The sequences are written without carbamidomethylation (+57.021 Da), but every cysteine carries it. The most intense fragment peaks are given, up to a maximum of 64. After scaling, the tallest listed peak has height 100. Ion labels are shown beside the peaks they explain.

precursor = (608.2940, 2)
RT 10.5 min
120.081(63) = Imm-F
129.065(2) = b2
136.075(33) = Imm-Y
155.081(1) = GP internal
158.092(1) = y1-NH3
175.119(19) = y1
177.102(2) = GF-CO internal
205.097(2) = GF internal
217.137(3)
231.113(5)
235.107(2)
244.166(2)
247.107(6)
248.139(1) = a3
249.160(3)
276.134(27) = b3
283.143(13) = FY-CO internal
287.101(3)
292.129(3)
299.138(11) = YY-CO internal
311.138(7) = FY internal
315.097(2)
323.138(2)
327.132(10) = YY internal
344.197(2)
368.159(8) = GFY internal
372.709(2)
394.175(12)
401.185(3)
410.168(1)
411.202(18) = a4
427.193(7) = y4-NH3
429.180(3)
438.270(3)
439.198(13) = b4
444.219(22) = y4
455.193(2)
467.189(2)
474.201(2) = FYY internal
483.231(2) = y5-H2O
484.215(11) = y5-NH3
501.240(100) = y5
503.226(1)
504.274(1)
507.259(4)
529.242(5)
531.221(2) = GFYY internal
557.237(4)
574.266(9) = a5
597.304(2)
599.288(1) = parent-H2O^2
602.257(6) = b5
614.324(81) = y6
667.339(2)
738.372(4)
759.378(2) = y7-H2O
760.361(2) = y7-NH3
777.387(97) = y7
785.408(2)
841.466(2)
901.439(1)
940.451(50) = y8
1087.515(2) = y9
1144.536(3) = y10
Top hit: AGFYYIGPGDR [very high, 99%]
Molecular formula: C57H78N14O16; Error: +1.2 ppm; Matched intensity: 88%; Bonds covered: 8 of 10

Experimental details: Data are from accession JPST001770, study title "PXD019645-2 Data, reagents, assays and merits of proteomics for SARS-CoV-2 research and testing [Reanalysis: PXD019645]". The protein sample was treated with trypsin for digestion. Instrument for these spectra: Orbitrap Fusion Lumos.